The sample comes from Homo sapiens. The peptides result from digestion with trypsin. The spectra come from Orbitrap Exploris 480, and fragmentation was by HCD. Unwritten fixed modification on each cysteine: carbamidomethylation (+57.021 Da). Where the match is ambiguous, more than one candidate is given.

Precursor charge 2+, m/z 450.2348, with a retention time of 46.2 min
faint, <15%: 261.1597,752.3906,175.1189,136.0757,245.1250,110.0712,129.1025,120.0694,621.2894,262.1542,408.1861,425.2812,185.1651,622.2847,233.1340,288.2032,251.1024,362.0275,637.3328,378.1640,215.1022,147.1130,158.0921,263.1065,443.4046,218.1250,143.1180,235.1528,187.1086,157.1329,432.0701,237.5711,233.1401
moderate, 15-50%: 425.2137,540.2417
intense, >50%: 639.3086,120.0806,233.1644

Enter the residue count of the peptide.
It has 7 residues.

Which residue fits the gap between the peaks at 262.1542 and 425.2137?
The gap equals 163.0595 and corresponds to tyrosine (Y), which has a residue mass of 163.0633.

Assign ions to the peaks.
Imm-F (120.08); Imm-Y (136.08); y1-NH3 (158.09); y1 (175.12); int VD-CO (187.11); int VD (215.10); a2 (233.16); y2-NH3 (245.13); int YS (251.10); b2 (261.16); y2 (262.15); int VDY (378.16); y3-NH3 (408.19); y3 (425.21); y4 (540.24); y5-NH3 (622.28); y5 (639.31); y6 (752.39)

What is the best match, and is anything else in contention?
FIVDYSR (prob. 0.99)

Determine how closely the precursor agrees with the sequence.
The calculated m/z comes out at 450.2347, for an error of +0.2 ppm.

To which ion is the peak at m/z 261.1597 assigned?
m/z 261.1597 is labelled b2, which refers to the first 2 residues (FI), charge 1+.